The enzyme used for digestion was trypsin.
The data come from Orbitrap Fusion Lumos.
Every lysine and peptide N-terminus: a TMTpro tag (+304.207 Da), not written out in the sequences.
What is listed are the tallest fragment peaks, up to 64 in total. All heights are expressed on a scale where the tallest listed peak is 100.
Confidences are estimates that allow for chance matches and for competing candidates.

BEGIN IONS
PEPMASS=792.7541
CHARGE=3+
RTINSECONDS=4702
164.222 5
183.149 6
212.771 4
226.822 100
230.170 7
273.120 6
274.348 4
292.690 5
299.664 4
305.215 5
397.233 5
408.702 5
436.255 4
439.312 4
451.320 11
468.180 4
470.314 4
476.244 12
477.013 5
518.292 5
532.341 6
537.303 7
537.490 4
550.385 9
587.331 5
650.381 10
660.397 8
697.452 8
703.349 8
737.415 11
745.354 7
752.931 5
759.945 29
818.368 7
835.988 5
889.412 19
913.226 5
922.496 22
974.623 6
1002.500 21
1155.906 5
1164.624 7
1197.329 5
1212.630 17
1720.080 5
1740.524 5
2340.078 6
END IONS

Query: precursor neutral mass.
Evaluating 3 × (m/z − 1.00728) gives 2375.240 Da.

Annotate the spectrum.
273.120  int(SGQ)
305.215  cleaved tag
436.255  b1
537.303  b2
650.381  b3
703.349  y7
737.415  b4
818.368  y8
889.412  y9
922.496  b6
1002.500  y10
1164.624  b8
1212.630  y12

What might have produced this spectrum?
1. MTLSGQLEPILADNNTAAGR [99%]